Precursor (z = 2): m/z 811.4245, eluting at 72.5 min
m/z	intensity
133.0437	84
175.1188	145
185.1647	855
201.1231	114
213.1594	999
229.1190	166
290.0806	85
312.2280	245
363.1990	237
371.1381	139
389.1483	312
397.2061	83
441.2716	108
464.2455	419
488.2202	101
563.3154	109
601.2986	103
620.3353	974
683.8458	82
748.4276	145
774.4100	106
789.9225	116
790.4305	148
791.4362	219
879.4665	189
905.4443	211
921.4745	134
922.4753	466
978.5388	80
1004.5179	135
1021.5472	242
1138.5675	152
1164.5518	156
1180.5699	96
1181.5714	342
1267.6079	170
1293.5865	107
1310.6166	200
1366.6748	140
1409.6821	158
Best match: LVVEC[+57.0215]VMK[+43.0058]GVTSTR
Estimated probability: 90%
Competing matches: -
Formula: C67H120N20O22S2; Precursor mass error: +1.0 ppm; Explained intensity: 83%; Organism: Mus musculus; Observed mass: 1620.834 Da; Residues whose order the peaks leave open: L1-V2, S12-T13
Assignments: immonium C(cam) (133.04), y1 (175.12), a2 (185.16), int. VT (201.12), b2 (213.16), int. VE (229.12), int. EC[+57.0215] (290.08), b3 (312.23), y3 (363.20), int. VEC[+57.0215]-H2O (371.14), int. VEC[+57.0215] (389.15), b4 (441.27), y4 (464.25), int. VVEC[+57.0215] (488.22), y5 (563.32), b5 (601.30), y6 (620.34), y7-NH3 (774.41), y7 (791.44), y8-NH3 (905.44), y8 (922.48), y9-NH3 (1004.52), y9 (1021.55), y10-NH3 (1164.55), y10 (1181.57), y11-NH3 (1293.59), y11 (1310.62), y12 (1409.68)

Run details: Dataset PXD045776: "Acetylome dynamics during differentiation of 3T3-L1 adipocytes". The biological source of the sample is Mus musculus. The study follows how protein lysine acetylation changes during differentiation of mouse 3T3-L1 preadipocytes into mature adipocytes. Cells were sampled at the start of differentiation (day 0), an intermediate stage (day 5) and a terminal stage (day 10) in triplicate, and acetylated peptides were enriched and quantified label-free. Experimental condition: strain: 3T3-L1; material: differentiating adipocyte cells; extract: acetyl-lysine peptide immunoaffinity enrichment. Digestion: trypsin. Spectra were acquired on Q Exactive HF.